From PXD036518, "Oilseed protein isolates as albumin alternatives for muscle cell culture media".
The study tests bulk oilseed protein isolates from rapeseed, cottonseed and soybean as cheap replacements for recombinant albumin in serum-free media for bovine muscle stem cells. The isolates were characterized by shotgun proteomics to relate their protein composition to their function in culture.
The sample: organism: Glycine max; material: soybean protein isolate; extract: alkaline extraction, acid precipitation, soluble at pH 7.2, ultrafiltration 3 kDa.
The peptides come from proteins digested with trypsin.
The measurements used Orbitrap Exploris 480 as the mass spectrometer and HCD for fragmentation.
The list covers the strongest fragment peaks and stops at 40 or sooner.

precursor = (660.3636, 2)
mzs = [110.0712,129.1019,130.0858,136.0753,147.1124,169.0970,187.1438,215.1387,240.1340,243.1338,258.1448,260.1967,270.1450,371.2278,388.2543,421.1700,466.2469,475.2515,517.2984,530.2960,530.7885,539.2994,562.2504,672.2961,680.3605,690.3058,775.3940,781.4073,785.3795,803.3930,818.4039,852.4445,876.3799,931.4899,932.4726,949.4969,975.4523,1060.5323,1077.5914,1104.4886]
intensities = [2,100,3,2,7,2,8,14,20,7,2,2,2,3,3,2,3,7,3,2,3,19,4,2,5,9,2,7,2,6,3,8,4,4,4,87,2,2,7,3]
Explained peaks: {"y1": 147.1124, "y2": 260.1967, "y3": 388.2543, "y4": 517.2984, "y5": 680.3605, "y6": 781.4073, "y7": 852.4445, "y8": 949.4969, "y8^2": 475.2515, "y9": 1077.5914, "y9^2": 539.2994, "b2": 243.1338, "b3": 371.2278, "b8": 932.4726, "b9": 1060.5323, "y1-18": 129.1019, "y1-17": 130.0858, "y8-18": 931.4899, "y8-18^2": 466.2469, "y9-18^2": 530.2960, "y9-17^2": 530.7885, "a2": 215.1387, "PA internal": 169.0970, "EK-18 internal": 240.1340, "EK internal": 258.1448, "PAT internal": 270.1450, "YEQ internal": 421.1700, "PATYE internal": 562.2504, "PATYEQ internal": 690.3058, "Y immonium": 136.0753}
Best match: LEKPATYEQIK
Probability correct: 0.99
Elemental formula: C60H98N14O19; Monoisotopic mass: 1318.7133 Da; Mass error: -0.5 ppm; Order taken from the database: L1-E2